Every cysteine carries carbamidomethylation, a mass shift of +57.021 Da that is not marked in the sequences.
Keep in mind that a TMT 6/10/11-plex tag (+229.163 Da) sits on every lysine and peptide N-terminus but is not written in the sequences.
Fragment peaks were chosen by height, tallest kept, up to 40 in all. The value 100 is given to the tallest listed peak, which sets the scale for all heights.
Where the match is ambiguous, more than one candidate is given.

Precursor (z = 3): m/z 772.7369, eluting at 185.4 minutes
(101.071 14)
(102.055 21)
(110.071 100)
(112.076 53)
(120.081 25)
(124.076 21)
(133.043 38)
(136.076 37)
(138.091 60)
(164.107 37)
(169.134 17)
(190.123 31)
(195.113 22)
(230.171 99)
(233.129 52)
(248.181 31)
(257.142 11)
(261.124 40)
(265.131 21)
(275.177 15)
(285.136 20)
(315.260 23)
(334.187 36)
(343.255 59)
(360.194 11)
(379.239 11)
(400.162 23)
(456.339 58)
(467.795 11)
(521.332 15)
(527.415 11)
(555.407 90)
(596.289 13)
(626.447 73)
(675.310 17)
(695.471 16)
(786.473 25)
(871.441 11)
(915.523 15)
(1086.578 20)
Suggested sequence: IIVACEGNPYVPVHFDASV
Confidence: 99%
Other candidates: none close
Modifications: only the fixed ones
Termini: one end was not made by the enzyme
Order not shown by the fragments: G7-N8, P9-V11, P12-V13, H14-V19
Peak annotations: y6+ (675.310), y8+ (871.441), b1+ (343.255), b2+ (456.339), b3+ (555.407), b4+ (626.447), b5+ (786.473), b6+ (915.523), b8+ (1086.578), a1+ (315.260), a3+ (527.415), int PY-CO (233.129), int HF-CO (257.142), int PY (261.124), int HF (285.136), int PVH (334.187), int PYV (360.194), int HFD (400.162), E immonium (102.055), H immonium (110.071), F immonium (120.081), C(cam) immonium (133.043), Y immonium (136.076), cleaved tag (230.171)

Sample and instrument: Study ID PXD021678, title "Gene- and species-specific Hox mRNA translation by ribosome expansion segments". The biological material was derived from Mus musculus. 4xS1m aptamer RNA affinity pulldown from cryomilled lysates, RNase A elution, reduction/alkylation, trypsin digestion, C18 desalting, TMT 6plex labelling; nano-UPLC C18 180 min gradient, Orbitrap Elite data-dependent top-15 HCD. Conditions of this sample: strain: C3H/10T1/2; material: cell lysate; extract: 4xS1m aptamer RNA pulldown, RNase A eluate. Proteins were subjected to digestion with trypsin. Acquisition: HCD on LTQ Orbitrap Elite.